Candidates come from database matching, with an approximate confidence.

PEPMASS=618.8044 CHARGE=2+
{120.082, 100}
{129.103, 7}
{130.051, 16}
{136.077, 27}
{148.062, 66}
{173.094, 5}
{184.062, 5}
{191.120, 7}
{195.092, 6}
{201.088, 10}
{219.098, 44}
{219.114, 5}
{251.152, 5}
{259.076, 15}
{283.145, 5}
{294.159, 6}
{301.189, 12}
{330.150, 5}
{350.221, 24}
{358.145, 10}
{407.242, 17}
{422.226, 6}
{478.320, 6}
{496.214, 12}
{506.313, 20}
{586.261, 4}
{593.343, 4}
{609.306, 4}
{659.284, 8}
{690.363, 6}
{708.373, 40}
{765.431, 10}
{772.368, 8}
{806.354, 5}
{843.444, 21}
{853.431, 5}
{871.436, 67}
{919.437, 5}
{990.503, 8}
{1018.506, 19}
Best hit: VLHGVSDYFAE (99%)
Modifications: none | Molecular formula: C57H81N13O18 | Error: +9.7 ppm | Backbone bonds with an ion: 8 of 10 | From protein: Protein SLX4IP (SLX4IP, Q5VYV7) | Protein positions: 139-149 | Species: Homo sapiens | Precursor neutral mass: 1235.594 Da
What each peak is: y1 (148.062), y2 (219.098), b3 (350.221), b4 (407.242), b5 (506.313), b6 (593.343), b7 (708.373), b8 (871.436), b9 (1018.506), y1-18 (130.051), y2-18 (201.088), b7-18 (690.363), b8-18 (853.431), a5 (478.320), a8 (843.444), internal-FA-28 (191.120), internal-FA (219.114), internal-LH (251.152), internal-HGV (294.159), Imm-F (120.082), Imm-Y (136.077)

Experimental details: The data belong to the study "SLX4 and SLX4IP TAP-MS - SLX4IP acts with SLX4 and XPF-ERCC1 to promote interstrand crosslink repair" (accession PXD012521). Sampled organism(s): Homo sapiens. Tandem affinity purification–mass spectrometry was used to identify interaction partners of SLX4IP and SLX4 in interstrand crosslink repair. HEK293T cells stably expressed SFB-tagged SLX4IP (C-terminal tag) or SLX4 (N- or C-terminal tag), either untreated or treated with mitomycin C; one purification per condition. Conditions of this sample: strain: HEK293T; material: cells; genotype: stable expression of C-terminal SFB-tagged SLX4IP; treatment: untreated; extract: tandem affinity purification (streptavidin and S-protein beads). Proteolysis: trypsin. Instrument used: Q Exactive. Fragmentation used: HCD.